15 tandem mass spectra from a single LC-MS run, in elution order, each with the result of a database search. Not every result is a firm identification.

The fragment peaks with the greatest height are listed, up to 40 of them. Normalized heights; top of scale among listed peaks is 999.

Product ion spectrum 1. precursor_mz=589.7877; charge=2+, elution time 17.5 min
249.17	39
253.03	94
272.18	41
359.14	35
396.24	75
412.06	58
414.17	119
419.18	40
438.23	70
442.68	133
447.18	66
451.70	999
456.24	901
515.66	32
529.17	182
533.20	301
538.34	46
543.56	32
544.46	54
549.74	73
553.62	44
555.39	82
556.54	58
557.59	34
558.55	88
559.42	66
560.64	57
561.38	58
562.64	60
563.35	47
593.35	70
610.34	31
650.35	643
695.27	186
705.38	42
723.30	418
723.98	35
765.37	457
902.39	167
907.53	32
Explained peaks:
| m/z | ion |
|---|---|
| 272.18 | y2 +PR |
| 359.14 | y3 +S |
| 456.24 | y4 +P |
| 593.35 | y5 +H |
| 650.35 | y6 +G |
| 765.37 | y7 +N(+0.98) |
| 902.39 | y8 +H |
| 451.70 | y8^2 |
| 533.20 | y9^2 +Y |
| 414.17 | b3 +LYH |
| 529.17 | b4 +N(+0.98) |
| 723.30 | b6 +GH |
| 907.53 | b8 +PS |
| 438.23 | y4-18 |
| 442.68 | y8-18^2 |
| 396.24 | b3-18 |
| 705.38 | b6-18 |
| 249.17 | a2 |
| 695.27 | a6 |
First choice: LYHN(+0.98)GHPSPR
ID confidence: very strong, 99%

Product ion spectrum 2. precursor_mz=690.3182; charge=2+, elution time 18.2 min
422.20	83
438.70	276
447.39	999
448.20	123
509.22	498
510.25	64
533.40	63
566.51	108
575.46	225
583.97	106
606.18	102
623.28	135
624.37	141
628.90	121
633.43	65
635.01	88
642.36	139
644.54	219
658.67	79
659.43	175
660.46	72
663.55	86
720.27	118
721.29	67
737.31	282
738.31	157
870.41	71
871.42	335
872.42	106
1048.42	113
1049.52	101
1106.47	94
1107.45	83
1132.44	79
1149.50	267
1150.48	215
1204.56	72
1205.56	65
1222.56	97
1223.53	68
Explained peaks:
| m/z | ion |
|---|---|
| 422.20 | y3 +SC(+57.02)R |
| 509.22 | y4 +S |
| 738.31 | y6 +NN(+0.98) |
| 447.39 | y7^2 +R |
| 642.36 | b6 |
| 871.42 | b8 +NN(+0.98) |
| 1205.56 | b11 +SSC(+57.02) |
| 606.18 | y5-18 |
| 720.27 | y6-18 |
| 438.70 | y7-18^2 |
| 1048.42 | y9-18 |
| 1149.50 | y10-18 |
| 624.37 | b6-18 or y5 |
| 510.25 | y4+i |
| 872.42 | b8+i |
First choice: LVTGDRNN(+0.98)SSC(+57.02)R
ID confidence: moderate, 70%
Close rivals: LVTGDRN(+0.98)NSSC(+57.02)R, very weak, 25%

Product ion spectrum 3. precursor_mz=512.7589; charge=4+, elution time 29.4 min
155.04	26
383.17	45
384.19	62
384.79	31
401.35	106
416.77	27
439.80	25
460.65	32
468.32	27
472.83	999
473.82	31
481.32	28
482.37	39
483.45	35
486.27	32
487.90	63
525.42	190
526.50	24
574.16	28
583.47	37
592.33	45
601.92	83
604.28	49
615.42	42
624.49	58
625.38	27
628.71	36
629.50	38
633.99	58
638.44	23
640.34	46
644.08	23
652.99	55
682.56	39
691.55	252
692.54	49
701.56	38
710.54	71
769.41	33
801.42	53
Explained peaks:
| m/z | ion |
|---|---|
| 482.37 | y4 |
| 801.42 | y7 +GN(+0.98)M(+15.99) |
| 401.35 | y7^2 |
| 525.42 | b8^2 |
| 624.49 | b10^2 +PT |
| 652.99 | b11^2 +G |
| 710.54 | b12^2 +N(+0.98) |
| 601.92 | b15^3 +M(+15.99)VH |
First choice: RPHRPFEEPTGN(+0.98)M(+15.99)VHVK
ID confidence: strong, 95%

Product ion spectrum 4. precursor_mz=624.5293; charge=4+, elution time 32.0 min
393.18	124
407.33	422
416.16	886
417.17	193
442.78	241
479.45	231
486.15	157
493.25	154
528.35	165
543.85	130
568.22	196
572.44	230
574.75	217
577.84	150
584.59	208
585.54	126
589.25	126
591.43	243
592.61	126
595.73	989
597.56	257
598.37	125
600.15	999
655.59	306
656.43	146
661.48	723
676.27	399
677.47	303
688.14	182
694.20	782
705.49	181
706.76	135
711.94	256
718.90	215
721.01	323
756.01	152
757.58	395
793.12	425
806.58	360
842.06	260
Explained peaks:
| m/z | ion |
|---|---|
| 528.35 | y9^2 |
| 705.49 | y13^2 |
| 756.01 | y14^2 +T |
| 806.58 | y15^2 +T |
| 842.06 | y16^2 +A |
| 694.20 | y19^3 +PYH |
| 416.16 | b4 |
| 676.27 | b6 +PY |
| 407.33 | b7^2 +H |
| 442.78 | b8^2 +A |
| 493.25 | b9^2 +T |
| 543.85 | b10^2 +T |
| 572.44 | b11^2 +G |
| 721.01 | b14^2 +PLS |
| 393.18 | y3-18 |
| 757.58 | y15-98^2 |
| 793.12 | y16-98^2 |
| 600.15 | precursor-98^4 |
| 417.17 | b4+i |
First choice: GRSDPYHATTGPLSPSKDC(+57.02)GS(+79.97)PK
ID confidence: moderate, 70%
Close rivals: GRSDPYHATTGPLS(+79.97)PSKDC(+57.02)GSPK, very weak, 10%; GRSDPYHATTGPLSPS(+79.97)KDC(+57.02)GSPK, very weak, 10%

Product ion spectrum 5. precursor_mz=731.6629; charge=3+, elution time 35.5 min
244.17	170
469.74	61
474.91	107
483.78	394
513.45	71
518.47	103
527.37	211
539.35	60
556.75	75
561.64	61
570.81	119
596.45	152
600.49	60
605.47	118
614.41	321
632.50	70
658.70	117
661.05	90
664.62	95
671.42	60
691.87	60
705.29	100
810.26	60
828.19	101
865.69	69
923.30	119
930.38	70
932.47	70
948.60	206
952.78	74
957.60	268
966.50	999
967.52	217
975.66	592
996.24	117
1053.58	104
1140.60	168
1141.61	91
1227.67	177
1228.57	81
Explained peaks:
| m/z | ion |
|---|---|
| 244.17 | y2 +PK |
| 539.35 | y5 +C(+47.98)GS |
| 966.50 | y9 |
| 483.78 | y9^2 |
| 527.37 | y10^2 +S |
| 632.50 | y12^2 +PL |
| 661.05 | y13^2 +G |
| 996.24 | y19^2 |
| 664.62 | y19^3 |
| 600.49 | b5 |
| 671.42 | b6 +A |
| 930.38 | b9 +TTG |
| 1140.60 | b11 +PL |
| 570.81 | b11^2 |
| 1227.67 | b12 +S |
| 614.41 | b12^2 |
| 828.19 | b16^2 |
| 975.66 | b19^2 +C(+47.98)GS |
| 518.47 | y10-18^2 |
| 605.47 | b12-18^2 |
| 474.91 | y14^3 or y9-18^2 |
| 1053.58 | y10 or y20^2 |
| 967.52 | y9+i |
| 1141.61 | b11+i |
| 1228.57 | b12+i |
First choice: SDPYHATTGPLSPSKDC(+47.98)GSPK
ID confidence: moderate, 80%
Close rivals: something else, very weak, 20%

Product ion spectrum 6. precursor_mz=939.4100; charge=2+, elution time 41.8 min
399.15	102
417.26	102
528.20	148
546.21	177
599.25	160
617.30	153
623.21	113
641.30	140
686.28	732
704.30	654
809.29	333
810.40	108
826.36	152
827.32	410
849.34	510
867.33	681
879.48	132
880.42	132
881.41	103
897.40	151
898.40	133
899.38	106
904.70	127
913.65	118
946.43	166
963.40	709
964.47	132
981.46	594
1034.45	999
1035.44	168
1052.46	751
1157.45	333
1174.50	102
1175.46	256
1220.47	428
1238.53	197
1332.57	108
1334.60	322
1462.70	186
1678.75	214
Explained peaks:
| m/z | ion |
|---|---|
| 417.26 | y3 +QNR |
| 546.21 | y4 +E |
| 617.30 | y5 +A |
| 704.30 | y6 +S |
| 867.33 | y7 +Y |
| 981.46 | y8 +N |
| 1052.46 | y9 +A |
| 1238.53 | y10 +W |
| 1678.75 | y14 |
| 826.36 | b7 |
| 897.40 | b8 +A |
| 1174.50 | b10 +NY |
| 1332.57 | b12 +SA |
| 399.15 | y3-18 |
| 528.20 | y4-18 |
| 599.25 | y5-18 |
| 686.28 | y6-18 |
| 849.34 | y7-18 |
| 1462.70 | y12-18 |
| 623.21 | b6-17 |
| 809.29 | b7-17 |
| 879.48 | b8-18 |
| 880.42 | b8-17 |
| 1157.45 | b10-17 |
| 810.40 | b7-17+i |
First choice: QASE(-18.01)QNWANYSAEQNR
ID confidence: very weak, 25%
Close rivals: QAS(-18.01)EQNWANYSAEQNR, very weak, 15%; something else, weak, 60%

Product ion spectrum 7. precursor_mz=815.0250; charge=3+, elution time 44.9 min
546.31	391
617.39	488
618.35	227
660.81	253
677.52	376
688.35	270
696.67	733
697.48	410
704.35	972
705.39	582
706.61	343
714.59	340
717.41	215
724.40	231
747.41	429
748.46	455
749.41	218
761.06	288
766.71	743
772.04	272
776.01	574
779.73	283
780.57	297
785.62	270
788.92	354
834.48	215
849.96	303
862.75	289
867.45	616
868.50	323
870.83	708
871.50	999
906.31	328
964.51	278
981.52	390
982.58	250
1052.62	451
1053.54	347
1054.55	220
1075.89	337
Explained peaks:
| m/z | ion |
|---|---|
| 546.31 | y4 |
| 617.39 | y5 +A |
| 704.35 | y6 +S |
| 867.45 | y7 +Y |
| 981.52 | y8 +N |
| 1052.62 | y9 +A |
| 747.41 | b6 |
| 834.48 | b7 +S |
| 696.67 | b11^2 |
| 788.92 | b13^2 +AN |
| 870.83 | b14^2 +Y |
| 964.51 | y8-17 |
| 618.35 | y5+i |
| 705.39 | y6+i |
| 868.50 | y7+i |
| 982.58 | y8+i |
| 1053.54 | y9+i |
First choice: (+27.99)-NYNKQASEQNWANYSAEQNR
ID confidence: very weak, 25%
Close rivals: NYNKQAS(+27.99)EQNWANYSAEQNR, very weak, 10%; something else, moderate, 65%

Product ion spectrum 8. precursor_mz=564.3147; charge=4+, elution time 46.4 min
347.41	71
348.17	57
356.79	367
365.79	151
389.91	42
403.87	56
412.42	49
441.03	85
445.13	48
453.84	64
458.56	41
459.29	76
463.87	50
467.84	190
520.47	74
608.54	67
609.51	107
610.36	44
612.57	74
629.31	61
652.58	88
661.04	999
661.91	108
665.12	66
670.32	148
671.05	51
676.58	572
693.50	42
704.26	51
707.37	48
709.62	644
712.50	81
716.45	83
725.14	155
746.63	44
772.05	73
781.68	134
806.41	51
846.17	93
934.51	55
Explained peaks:
| m/z | ion |
|---|---|
| 712.50 | y6 |
| 356.79 | y6^2 |
| 463.87 | y8^2 +VD |
| 520.47 | y9^2 +I |
| 612.57 | y11^2 +LA |
| 661.04 | y12^2 +P |
| 441.03 | y12^3 |
| 725.14 | y13^2 +Q |
| 781.68 | y14^2 +L |
| 846.17 | y15^2 +E |
| 676.58 | y19^3 |
| 709.62 | y20^3 +V |
| 693.50 | b7 |
| 806.41 | b8 +L |
| 403.87 | b8^2 |
| 934.51 | b9 +Q |
| 467.84 | b9^2 |
| 608.54 | b12^2 +PLA |
| 772.05 | b15^2 +IVD |
First choice: KVAAGHELQPLAIVDQRPS(-18.01)SR
ID confidence: very weak, 30%
Close rivals: KVAAGHELQPLAIVDQRPSS(-18.01)R, very weak, 30%; KVAAGHELQPLAIVD(-18.01)QRPSSR, very weak, 20%; something else, very weak, 20%

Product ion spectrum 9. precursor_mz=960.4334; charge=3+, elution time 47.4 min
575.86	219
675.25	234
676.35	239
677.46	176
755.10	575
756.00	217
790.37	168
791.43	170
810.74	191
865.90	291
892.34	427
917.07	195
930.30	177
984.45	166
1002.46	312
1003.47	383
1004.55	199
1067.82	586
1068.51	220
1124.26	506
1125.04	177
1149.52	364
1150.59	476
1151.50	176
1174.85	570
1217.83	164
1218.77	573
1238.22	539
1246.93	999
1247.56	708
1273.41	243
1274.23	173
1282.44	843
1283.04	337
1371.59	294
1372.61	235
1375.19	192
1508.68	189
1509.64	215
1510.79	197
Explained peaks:
| m/z | ion |
|---|---|
| 675.25 | y6 |
| 790.37 | y7 +D |
| 1002.46 | y9 +PD |
| 1149.52 | y10 +F |
| 1508.68 | y13 +PFD |
| 755.10 | y13^2 |
| 1067.82 | y19^2 |
| 1124.26 | y20^2 +I |
| 1174.85 | y21^2 +T |
| 1246.93 | y23^2 +GS |
| 1282.44 | y24^2 +A |
| 917.07 | y26^3 +GQ |
| 1371.59 | b14 |
| 865.90 | b17^2 +PFD |
| 984.45 | y9-18 |
| 930.30 | b10-18 or b18-18^2 |
| 1372.61 | b14+i |
| 1509.64 | y13+i |
First choice: MGQAGSTISN(+0.98)SHAQPFDFPDDSQNAKK
ID confidence: weak, 40%
Close rivals: MGQAGSTISNSHAQ(+0.98)PFDFPDDSQNAKK, very weak, 20%; MGQAGSTISNSHAQPFDFPDDSQN(+0.98)AKK, very weak, 20%; MGQAGSTISNSHAQPFDFPDDSQ(+0.98)NAKK, very weak, 5%; something else, very weak, 15%

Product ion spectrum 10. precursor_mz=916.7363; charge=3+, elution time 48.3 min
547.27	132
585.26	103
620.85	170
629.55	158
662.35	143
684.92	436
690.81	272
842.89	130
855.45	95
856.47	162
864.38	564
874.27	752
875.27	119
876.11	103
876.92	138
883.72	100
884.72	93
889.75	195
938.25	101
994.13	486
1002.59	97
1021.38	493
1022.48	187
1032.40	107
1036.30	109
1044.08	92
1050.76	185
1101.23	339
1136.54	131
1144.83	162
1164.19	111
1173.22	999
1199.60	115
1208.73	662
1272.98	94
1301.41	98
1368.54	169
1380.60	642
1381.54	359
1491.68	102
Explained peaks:
| m/z | ion |
|---|---|
| 547.27 | y5 |
| 662.35 | y6 +D |
| 874.27 | y8 +PD |
| 1021.38 | y9 +F |
| 1136.54 | y10 +D |
| 1380.60 | y12 +PF |
| 690.81 | y12^2 |
| 994.13 | y18^2 |
| 1050.76 | y19^2 +I |
| 1101.23 | y20^2 +T |
| 1173.22 | y22^2 +GS |
| 1208.73 | y23^2 +A |
| 1272.98 | y24^2 +Q |
| 1032.40 | b11 |
| 585.26 | b12^2 +H |
| 620.85 | b13^2 +A |
| 1368.54 | b14 +Q |
| 684.92 | b14^2 |
| 864.38 | b17^2 +PFD |
| 938.25 | b18^2 +F |
| 1044.08 | b20^2 +PD |
| 1164.19 | y22-18^2 |
| 855.45 | b17-18^2 |
| 1144.83 | y21^2 or b22^2 |
| 1301.41 | y25^2 or b25^2 |
| 875.27 | y8+i |
| 1022.48 | y9+i |
| 1381.54 | y12+i |
First choice: M(+15.99)GQAGSTIS(-18.01)NSHAQPFDFPDDSQNAK
ID confidence: weak, 40%
Close rivals: M(+15.99)GQAGSTISNS(-18.01)HAQPFDFPDDSQNAK, weak, 40%; something else, very weak, 20%

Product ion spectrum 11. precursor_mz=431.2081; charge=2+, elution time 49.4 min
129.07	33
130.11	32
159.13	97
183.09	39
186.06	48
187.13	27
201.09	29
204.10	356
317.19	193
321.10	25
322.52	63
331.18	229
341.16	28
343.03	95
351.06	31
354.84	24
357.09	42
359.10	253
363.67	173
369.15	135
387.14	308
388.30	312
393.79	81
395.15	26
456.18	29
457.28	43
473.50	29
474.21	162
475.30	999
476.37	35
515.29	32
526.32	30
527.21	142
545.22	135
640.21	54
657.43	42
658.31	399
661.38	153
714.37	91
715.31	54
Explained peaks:
| m/z | ion |
|---|---|
| 204.10 | y2 +GK |
| 317.19 | y3 +L |
| 388.30 | y4 +A |
| 475.30 | y5 +S |
| 661.38 | y6 +W |
| 331.18 | y6^2 |
| 201.09 | b2 +(+27.99)-GD |
| 387.14 | b3 +W |
| 474.21 | b4 +S |
| 545.22 | b5 +A |
| 658.31 | b6 +L |
| 715.31 | b7 +G |
| 129.07 | y1-18 |
| 457.28 | y5-18 |
| 183.09 | b2-18 |
| 369.15 | b3-18 |
| 456.18 | b4-18 |
| 527.21 | b5-18 |
| 640.21 | b6-18 |
| 359.10 | a3 |
| 159.13 | Imm-W |
| 476.37 | y5+i |
First choice: (+27.99)-GDWSALGK
ID confidence: strong, 90%

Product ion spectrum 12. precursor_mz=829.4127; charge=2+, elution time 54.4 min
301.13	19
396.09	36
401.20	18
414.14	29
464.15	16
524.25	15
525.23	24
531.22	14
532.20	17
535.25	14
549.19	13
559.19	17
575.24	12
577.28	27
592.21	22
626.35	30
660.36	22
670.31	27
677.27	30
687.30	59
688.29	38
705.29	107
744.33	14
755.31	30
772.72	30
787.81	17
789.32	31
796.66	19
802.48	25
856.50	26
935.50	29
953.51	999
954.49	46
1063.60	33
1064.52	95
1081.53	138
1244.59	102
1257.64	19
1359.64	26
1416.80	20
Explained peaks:
| m/z | ion |
|---|---|
| 626.35 | y5 |
| 755.31 | y6 +E |
| 856.50 | y7 +T |
| 953.51 | y8 +P |
| 1081.53 | y9 +Q |
| 1244.59 | y10 +Y |
| 1359.64 | y11 +D |
| 772.72 | y14^2 +GAG |
| 414.14 | b5 |
| 577.28 | b6 +Y |
| 705.29 | b7 +Q |
| 802.48 | b8 +P |
| 935.50 | y8-18 |
| 1063.60 | y9-18 |
| 1064.52 | y9-17 |
| 396.09 | b5-18 |
| 559.19 | b6-18 |
| 687.30 | b7-18 |
| 677.27 | a7 |
| 954.49 | y8+i |
First choice: IGAGDYQPTEQD(-18.01)ILR
ID confidence: moderate, 65%
Close rivals: IGAGDYQPTE(-18.01)QDILR, very weak, 20%; something else, very weak, 15%

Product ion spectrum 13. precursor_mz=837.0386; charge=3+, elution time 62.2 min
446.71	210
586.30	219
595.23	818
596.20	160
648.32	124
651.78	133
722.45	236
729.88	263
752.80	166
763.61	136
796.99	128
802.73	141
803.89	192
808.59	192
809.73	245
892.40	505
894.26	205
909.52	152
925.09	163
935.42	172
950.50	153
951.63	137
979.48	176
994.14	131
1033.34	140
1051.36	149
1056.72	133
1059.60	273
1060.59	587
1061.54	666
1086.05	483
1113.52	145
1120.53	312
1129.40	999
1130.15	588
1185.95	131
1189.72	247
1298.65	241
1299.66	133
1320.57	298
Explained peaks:
| m/z | ion |
|---|---|
| 648.32 | y6 |
| 892.40 | y8 +PM(+15.99) |
| 446.71 | y8^2 |
| 979.48 | y9 +S |
| 1189.72 | y11 +PL |
| 595.23 | y11^2 |
| 729.88 | y14^2 +PTA |
| 1056.72 | y20^2 |
| 1051.36 | b9 |
| 1320.57 | b12 +PTA |
| 809.73 | b15^2 +PLS |
| 1033.34 | b9-18 |
| 651.78 | b12-18^2 |
First choice: YAYFN(+0.98)GC(+57.02)SSPTAPLSPM(+15.99)SPPGYK
ID confidence: moderate, 80%
Close rivals: something else, very weak, 20%

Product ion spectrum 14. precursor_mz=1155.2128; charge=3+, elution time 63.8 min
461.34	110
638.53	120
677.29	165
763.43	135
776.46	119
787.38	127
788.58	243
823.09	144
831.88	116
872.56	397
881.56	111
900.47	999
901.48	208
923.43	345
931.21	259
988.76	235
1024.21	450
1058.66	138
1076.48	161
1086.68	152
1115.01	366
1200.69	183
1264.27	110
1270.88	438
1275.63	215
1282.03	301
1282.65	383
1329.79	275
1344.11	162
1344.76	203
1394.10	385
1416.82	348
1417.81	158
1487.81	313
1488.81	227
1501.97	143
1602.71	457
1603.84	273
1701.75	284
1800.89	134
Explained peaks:
| m/z | ion |
|---|---|
| 461.34 | y4 |
| 677.29 | y6 +TD |
| 776.46 | y7 +V |
| 923.43 | y8 +F |
| 1086.68 | y9 +Y |
| 1200.69 | y10 +N |
| 1416.82 | y12 +SE |
| 1487.81 | y13 +A |
| 1602.71 | y14 +D |
| 1701.75 | y15 +V |
| 1800.89 | y16 +V |
| 1282.03 | y23^2 |
| 787.38 | b6 |
| 900.47 | b7 +I |
| 1275.63 | b10 +PYD |
| 638.53 | b10^2 |
| 788.58 | b13^2 +GDQ |
| 831.88 | b14^2 +S |
| 881.56 | b15^2 +V |
| 931.21 | b16^2 +V |
| 988.76 | b17^2 +D |
| 1024.21 | b18^2 +A |
| 1270.88 | b22^2 |
| 1344.11 | b23^2 +F |
| 1394.10 | b24^2 +V |
| 1501.97 | b26^2 +TD |
| 1058.66 | b19-18^2 |
| 1329.79 | y24-18^2 or y11 |
| 901.48 | b7+i |
| 1417.81 | y12+i |
| 1488.81 | y13+i |
| 1603.84 | y14+i |
First choice: HHIHYVIPYDGDQSVVDASENYFVTDNVTK selected as M+1
ID confidence: very strong, 99%

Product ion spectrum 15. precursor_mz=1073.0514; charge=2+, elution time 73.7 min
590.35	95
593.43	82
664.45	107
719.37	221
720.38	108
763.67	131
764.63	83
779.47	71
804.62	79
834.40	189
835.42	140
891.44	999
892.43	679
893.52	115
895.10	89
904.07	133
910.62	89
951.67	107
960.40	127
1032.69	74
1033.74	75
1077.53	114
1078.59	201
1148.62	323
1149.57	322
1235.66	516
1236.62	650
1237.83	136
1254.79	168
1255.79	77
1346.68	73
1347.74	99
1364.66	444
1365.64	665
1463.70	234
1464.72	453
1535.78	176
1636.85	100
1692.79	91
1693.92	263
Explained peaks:
| m/z | ion |
|---|---|
| 590.35 | y5 |
| 719.37 | y6 +E |
| 834.40 | y7 +D |
| 891.44 | y8 +G |
| 1077.53 | y9 +W |
| 1148.62 | y10 +A |
| 1235.66 | y11 +S |
| 1364.66 | y12 +E |
| 1463.70 | y13 +V |
| 1692.79 | y16 +GTA |
| 910.62 | b9 |
| 1254.79 | b12 +SAW |
| 1346.68 | y12-18 |
| 593.43 | b6-18 |
| 664.45 | b7-18 |
| 763.67 | b8-18 |
| 720.38 | y6+i |
| 764.63 | b8-18+i |
| 892.43 | y8+i |
| 1255.79 | b12+i |
First choice: ILLLGTAVESAWGDEQS(-18.01)AFR
ID confidence: weak, 50%
Close rivals: ILLLGTAVESAWGDE(-18.01)QSAFR, very weak, 25%; ILLLGTAVESAWGD(-18.01)EQSAFR, very weak, 5%; something else, very weak, 20%

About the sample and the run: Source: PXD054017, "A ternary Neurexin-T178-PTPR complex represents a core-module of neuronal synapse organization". Organisms in this study: Mus musculus and Rattus norvegicus. Brain or neuron membrane fractions solubilized in CL-91, affinity-purified, run briefly on SDS-PAGE, lanes cut in two sections, in-gel trypsin digest; nanoLC C18, acetic acid/acetonitrile gradient, Orbitrap Elite (CID top10) or Q Exactive HF-X (HCD top25), positive mode. The sample: material: brain membrane fraction; treatment: affinity purification with anti-NXPH3; method: Orbitrap Elite, CID top10. The digest was prepared with trypsin. Note that fragmentation was by CID. Fragment m/z values are accurate only to about 0.5.